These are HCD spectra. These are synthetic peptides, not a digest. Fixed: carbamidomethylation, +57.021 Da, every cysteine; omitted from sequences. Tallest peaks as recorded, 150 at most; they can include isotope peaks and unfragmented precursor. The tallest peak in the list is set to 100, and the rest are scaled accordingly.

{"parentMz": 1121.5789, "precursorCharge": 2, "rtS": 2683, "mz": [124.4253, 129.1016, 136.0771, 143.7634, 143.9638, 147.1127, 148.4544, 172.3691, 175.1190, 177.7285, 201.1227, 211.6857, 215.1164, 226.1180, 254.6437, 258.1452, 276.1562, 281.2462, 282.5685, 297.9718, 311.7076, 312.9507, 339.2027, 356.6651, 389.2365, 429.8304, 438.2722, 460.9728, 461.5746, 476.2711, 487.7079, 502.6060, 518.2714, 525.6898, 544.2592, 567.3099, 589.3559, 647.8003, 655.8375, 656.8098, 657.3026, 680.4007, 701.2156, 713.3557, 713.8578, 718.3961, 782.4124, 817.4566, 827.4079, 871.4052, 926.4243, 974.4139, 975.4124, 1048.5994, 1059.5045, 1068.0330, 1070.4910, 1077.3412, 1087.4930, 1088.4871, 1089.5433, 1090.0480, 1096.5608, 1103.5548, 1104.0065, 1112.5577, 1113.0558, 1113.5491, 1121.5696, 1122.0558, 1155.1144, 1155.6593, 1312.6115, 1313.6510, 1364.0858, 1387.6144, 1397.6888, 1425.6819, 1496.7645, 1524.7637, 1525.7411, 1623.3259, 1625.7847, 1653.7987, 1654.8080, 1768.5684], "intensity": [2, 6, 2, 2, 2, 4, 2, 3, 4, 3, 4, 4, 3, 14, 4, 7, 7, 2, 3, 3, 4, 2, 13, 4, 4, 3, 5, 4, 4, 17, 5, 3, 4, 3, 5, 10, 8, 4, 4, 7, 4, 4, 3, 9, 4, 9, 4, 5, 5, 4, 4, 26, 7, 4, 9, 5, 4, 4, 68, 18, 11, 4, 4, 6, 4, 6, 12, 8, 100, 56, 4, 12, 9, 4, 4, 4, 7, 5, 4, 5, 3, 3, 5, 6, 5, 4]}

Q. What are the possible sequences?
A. RNQNCATEIPQIVEISIEK, probability 0.99

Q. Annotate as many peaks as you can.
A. y1-H2O = 129.1016, y1 = 147.1127, int IS = 201.1227, int PQ = 226.1180, y2-H2O = 258.1452, y2 = 276.1562, int IPQ = 339.2027, y3 = 389.2365, int PQIV = 438.2722, y4 = 476.2711, b9 2+ = 544.2592, int PQIVE = 567.3099, y5 = 589.3559, b11-H2O 2+ = 647.8003, b11 2+ = 656.8098, int PQIVEI = 680.4007, b12 2+ = 713.3557, b12 2+ iso1 = 713.8578, y6 = 718.3961, y7 = 817.4566, b14 2+ = 827.4079, b8 = 974.4139, b8 iso1 = 975.4124, a9 = 1059.5045, b9 = 1087.4930, b9 iso1 = 1088.4871, p-H2O 2+ = 1112.5577, p-NH3 2+ = 1113.0558, p-NH3 2+ iso1 = 1113.5491, y10 = 1155.6593, b11 = 1312.6115, a12 = 1397.6888, b12 = 1425.6819, a13 = 1496.7645, b13 = 1524.7637, b14 = 1653.7987, b14 iso1 = 1654.8080